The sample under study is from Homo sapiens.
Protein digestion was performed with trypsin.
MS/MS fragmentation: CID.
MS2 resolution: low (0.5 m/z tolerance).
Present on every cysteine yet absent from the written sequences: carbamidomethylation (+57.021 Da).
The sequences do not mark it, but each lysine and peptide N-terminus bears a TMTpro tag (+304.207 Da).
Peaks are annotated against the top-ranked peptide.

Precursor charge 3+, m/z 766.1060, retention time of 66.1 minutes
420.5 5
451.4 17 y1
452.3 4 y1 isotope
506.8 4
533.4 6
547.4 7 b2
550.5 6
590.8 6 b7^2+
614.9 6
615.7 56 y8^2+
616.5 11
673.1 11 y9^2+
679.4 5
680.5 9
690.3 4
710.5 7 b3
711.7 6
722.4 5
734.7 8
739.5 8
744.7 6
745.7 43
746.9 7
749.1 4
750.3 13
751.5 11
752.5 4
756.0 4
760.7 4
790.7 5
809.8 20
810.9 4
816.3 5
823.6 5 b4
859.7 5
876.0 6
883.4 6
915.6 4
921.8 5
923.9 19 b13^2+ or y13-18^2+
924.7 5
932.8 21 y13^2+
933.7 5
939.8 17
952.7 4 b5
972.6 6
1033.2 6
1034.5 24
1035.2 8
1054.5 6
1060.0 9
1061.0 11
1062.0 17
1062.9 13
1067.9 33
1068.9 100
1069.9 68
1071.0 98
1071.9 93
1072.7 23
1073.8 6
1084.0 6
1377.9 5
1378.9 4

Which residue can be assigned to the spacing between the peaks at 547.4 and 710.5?
The distance between the peaks is 163.1, which fits the residue mass of tyrosine (Y), 163.1.

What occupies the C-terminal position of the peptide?
Lysine, written K.

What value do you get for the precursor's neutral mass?
Applying (m/z − 1.00728) × 3 yields 2295.296 Da.

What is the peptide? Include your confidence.
QNYIEDLQNGPIRK
Conf.: 98%
Next best: n/a

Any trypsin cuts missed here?
1, after R13.

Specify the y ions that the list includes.
y1, y8, y9 and y13.

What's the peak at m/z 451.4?
m/z 451.4 is due to y1, that is, the last residue (K), charge 1+.